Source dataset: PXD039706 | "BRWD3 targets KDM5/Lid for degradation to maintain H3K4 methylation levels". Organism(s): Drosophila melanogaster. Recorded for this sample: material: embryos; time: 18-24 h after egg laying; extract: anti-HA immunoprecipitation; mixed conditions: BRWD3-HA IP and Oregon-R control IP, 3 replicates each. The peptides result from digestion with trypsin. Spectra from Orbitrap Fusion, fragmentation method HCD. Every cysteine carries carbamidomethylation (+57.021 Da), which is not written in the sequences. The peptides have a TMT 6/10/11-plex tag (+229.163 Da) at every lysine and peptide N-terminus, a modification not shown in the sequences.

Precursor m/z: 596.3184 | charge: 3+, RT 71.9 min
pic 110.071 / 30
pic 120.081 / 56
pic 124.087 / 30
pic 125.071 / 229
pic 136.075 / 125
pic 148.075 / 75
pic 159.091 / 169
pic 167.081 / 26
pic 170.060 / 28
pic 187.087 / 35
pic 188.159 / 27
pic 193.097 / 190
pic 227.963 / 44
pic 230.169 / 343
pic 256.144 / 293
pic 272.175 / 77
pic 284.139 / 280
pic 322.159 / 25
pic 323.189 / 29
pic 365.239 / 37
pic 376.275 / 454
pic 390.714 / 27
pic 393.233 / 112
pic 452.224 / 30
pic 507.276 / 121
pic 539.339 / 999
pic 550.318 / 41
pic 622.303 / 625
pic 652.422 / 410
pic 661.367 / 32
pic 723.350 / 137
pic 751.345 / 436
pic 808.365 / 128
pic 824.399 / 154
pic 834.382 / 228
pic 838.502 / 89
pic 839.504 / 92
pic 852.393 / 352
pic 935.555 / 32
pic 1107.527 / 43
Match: YNDETPWIYK (99%)
Elemental formula: C79[13C]8H125N15[15N]2O23
Precursor mass error: -0.5 ppm
Cleavages seen: 9 of 9
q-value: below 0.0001
Neutral mass: 1785.933 Da
Residues the ladder does not order: none
Matched peaks: 539.339: y_2, 622.303: b_3, 376.275: y_1, 751.345: b_4, 652.422: y_3, 852.393: b_5, 230.169: tag ion, 256.144: internal PW-28, 284.139: internal PW, 834.382: b_5-18, 159.091: imm W, 824.399: a_5, 723.350: a_4, 136.075: imm Y, 507.276: b_2, 393.233: b_1, 839.504: y_4 iso1, 838.502: y_4, 365.239: a_1, 935.555: y_5